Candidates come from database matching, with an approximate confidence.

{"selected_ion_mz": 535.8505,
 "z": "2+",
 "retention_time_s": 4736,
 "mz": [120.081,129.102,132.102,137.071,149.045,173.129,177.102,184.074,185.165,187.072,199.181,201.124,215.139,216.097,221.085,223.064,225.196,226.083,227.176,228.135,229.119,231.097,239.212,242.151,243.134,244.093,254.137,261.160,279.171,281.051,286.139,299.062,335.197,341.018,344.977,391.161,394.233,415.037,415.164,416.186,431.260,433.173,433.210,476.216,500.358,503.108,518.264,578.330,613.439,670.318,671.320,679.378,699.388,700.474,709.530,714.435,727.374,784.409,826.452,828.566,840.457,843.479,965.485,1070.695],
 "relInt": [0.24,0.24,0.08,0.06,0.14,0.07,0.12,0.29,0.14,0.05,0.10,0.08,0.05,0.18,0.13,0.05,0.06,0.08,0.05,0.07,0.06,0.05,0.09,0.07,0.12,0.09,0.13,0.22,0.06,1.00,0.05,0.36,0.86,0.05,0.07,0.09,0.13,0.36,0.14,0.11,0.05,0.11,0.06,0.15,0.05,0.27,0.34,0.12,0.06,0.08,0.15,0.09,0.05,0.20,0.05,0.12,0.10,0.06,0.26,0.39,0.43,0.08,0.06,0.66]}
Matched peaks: 1070.695 p; 828.566 y7; 700.474 y6; 243.134 b2; 132.102 y1; 613.439 y5; 227.176 y2-H2O; 500.358 y4; 215.139 a2
First choice: LEKSLVRLL, probability 0.90
Modifications: none
Formula: C49H91N13O13
Error: +0.5 ppm
Backbone bonds with an ion: 5 of 8
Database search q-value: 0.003
From protein: Ribonuclease pancreatic (RNASE1, P07998)
Location: 3-11
Measured neutral mass: 1069.686 Da

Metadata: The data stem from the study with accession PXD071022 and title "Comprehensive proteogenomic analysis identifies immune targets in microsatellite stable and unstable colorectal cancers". The sample derives from Homo sapiens. Measurement was carried out with no protease digestion. Instrument of acquisition: Orbitrap Ascend.